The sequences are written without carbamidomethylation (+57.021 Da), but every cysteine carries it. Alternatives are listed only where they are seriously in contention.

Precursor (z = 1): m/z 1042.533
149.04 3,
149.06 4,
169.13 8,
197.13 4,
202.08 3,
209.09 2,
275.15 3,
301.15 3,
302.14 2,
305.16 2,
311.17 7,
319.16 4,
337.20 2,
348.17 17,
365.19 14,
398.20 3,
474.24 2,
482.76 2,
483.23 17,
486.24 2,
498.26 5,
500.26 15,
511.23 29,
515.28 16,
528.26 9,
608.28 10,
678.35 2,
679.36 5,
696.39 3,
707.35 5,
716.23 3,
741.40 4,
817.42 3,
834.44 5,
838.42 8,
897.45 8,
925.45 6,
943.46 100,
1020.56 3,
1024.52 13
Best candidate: [Gln->pyro-Glu]-QPRYPVNSV
Reliability: confident, 99%
Could also be: none in contention
Mods: cyclisation to pyroglutamate on the N-terminus | Theoretical neutral mass: 1041.5243 Da | Explained intensity: 48% | Bond coverage: 6 of 8 | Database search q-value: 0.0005 | Protein's organism: Homo sapiens | Order not fixed by the main ion series: Q1-P2, P5-V6
Interpreted peaks:
ion	m/z
b2	209.09
y3-H2O	301.15
PVN internal	311.17
y3	319.16
a3	337.20
b3	365.19
PVNS internal	398.20
YPVN internal	474.24
y5-NH3	498.26
a4	500.26
b4-NH3	511.23
y5	515.28
b4	528.26
b5-NH3	608.28
y6	678.35
b6-NH3	707.35
y7-NH3	817.42
y7	834.44
b7	838.42
a8	897.45
b8	925.45
precursor-H2O	1024.52

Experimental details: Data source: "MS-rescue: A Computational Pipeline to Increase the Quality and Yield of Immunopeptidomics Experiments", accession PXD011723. The sample is from Homo sapiens. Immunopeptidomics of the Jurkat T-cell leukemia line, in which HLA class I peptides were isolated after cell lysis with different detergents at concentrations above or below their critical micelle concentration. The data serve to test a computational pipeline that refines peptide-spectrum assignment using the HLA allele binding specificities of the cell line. The peptides were analyzed without enzymatic digestion. Acquired on Orbitrap Fusion Lumos.